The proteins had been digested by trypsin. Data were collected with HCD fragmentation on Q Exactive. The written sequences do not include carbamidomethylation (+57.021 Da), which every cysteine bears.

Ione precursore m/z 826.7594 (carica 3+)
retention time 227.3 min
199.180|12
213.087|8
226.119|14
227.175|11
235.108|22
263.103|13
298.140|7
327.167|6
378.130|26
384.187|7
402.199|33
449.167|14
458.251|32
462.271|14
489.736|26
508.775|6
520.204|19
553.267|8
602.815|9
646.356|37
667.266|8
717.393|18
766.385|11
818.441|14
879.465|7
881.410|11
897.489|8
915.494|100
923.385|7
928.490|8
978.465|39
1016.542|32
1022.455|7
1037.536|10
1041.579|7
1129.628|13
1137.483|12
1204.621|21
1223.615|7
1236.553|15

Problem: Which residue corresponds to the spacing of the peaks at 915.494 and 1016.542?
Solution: For a gap of 101.048, the match is threonine (T), with residue mass 101.048.

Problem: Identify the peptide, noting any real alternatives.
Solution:
  DFDAAFQQVDVLLTPTAPSPAFK (confident)

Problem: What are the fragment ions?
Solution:
- 462.271: y4
- 646.356: y6
- 717.393: y7
- 818.441: y8
- 915.494: y9
- 458.251: y9^2+
- 1016.542: y10
- 508.775: y10^2+
- 1129.628: y11
- 263.103: b2
- 378.130: b3
- 449.167: b4
- 520.204: b5
- 667.266: b6
- 923.385: b8
- 1022.455: b9
- 1137.483: b10
- 1236.553: b11
- 897.489: y9-H2O
- 235.108: a2
- 199.180: int LL-CO
- 227.175: int LL